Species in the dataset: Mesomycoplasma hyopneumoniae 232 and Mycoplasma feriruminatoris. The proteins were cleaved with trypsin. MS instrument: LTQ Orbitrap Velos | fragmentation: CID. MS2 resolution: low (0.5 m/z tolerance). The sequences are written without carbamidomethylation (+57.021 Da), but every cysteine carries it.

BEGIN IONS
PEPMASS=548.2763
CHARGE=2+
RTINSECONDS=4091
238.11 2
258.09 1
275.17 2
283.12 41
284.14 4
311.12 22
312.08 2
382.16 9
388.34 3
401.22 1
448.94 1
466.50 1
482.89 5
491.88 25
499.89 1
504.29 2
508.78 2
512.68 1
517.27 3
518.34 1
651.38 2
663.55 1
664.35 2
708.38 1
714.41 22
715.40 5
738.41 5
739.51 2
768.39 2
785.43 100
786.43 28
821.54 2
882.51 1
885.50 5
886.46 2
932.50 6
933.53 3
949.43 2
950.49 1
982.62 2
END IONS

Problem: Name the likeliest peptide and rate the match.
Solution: YFAYYLQK
Reliability: 0.99

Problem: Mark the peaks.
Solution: {"y2 +QK": 275.17, "y3 +L": 388.34, "y5 +YY": 714.41, "y6 +A": 785.43, "b2 +YF": 311.12, "b3 +A": 382.16, "b7": 949.43, "a2": 283.12, "a4": 517.27, "y5 M+1": 715.40, "y6 M+1": 786.43, "b7 M+1": 950.49}

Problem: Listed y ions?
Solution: y2, y3, y5 and y6.

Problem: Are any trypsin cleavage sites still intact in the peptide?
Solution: None were missed.

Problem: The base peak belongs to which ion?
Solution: At m/z 785.43: y6, corresponding to the last 6 residues (AYYLQK), charge 1+.